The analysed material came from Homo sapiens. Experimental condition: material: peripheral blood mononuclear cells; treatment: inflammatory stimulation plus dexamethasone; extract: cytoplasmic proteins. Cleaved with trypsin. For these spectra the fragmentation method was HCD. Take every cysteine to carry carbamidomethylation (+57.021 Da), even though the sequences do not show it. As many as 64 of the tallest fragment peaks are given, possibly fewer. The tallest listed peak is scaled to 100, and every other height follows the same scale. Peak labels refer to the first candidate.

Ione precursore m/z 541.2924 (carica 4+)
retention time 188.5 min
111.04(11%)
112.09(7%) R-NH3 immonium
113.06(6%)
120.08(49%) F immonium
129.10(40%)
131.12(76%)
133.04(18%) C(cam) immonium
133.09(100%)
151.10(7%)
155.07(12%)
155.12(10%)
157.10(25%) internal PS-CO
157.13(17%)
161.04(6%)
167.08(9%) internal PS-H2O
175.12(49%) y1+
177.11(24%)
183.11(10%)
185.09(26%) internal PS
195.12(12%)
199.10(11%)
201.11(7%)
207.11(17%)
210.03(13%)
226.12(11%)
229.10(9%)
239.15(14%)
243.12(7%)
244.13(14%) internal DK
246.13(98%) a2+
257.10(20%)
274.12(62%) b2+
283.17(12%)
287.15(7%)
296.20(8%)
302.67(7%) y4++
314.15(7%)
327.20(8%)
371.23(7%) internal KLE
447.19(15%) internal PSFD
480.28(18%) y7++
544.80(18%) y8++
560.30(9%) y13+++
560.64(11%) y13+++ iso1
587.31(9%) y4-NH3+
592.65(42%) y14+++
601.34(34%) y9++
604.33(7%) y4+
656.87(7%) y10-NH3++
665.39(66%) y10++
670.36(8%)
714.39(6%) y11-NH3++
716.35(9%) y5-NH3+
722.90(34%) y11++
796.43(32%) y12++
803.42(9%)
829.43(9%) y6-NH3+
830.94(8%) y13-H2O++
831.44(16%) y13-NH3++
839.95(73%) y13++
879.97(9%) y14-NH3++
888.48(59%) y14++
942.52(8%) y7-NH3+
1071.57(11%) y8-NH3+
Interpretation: LCLPSFDKLELLECIRR
Est. probability: 99%
Calculated mass: 2161.1388 Da | Precursor error: +0.8 ppm | Backbone bonds with an ion: 11 of 16 | Protein match: Branched-chain-amino-acid aminotransferase, mitochondrial (BCAT2, O15382) | Taxon: Homo sapiens | Observed mass: 2161.140 Da | Order taken from the database: L1-C2, L11-E13, C14-R16